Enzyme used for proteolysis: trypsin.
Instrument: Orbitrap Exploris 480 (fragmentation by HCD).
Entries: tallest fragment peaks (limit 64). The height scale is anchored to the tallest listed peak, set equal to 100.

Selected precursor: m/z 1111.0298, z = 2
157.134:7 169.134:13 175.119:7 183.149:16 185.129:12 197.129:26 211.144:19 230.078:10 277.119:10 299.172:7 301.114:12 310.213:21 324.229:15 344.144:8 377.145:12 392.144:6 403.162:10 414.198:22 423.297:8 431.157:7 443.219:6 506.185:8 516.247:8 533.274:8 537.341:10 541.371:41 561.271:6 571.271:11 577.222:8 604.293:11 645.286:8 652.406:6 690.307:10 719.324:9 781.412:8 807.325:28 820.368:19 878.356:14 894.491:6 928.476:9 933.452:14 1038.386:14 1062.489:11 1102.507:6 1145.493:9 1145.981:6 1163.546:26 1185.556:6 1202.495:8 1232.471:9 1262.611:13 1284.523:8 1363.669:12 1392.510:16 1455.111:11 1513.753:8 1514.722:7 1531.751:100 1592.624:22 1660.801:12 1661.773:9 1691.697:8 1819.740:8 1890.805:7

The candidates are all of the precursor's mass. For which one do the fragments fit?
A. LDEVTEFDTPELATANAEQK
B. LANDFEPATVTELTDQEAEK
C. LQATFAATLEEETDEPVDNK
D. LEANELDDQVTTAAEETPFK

Best fit: B

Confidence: 99%
Marked peaks: y5 (604.293), y6 (719.324), y7 (820.368), y8 (933.452), y9 (1062.489), y10 (1163.546), y11 (1262.611), y12 (1363.669), y14 (1531.751), y15 (1660.801), b2 (185.129), b3 (299.172), b4 (414.198), b5 (561.271), b6 (690.307), y14-H2O (1513.753), y14-NH3 (1514.722), a2 (157.134), a5 (533.274), prec-NH3++ (1102.507), internal AND (301.114), internal NDF (377.145), internal DFE (392.144), internal NDFE (506.185)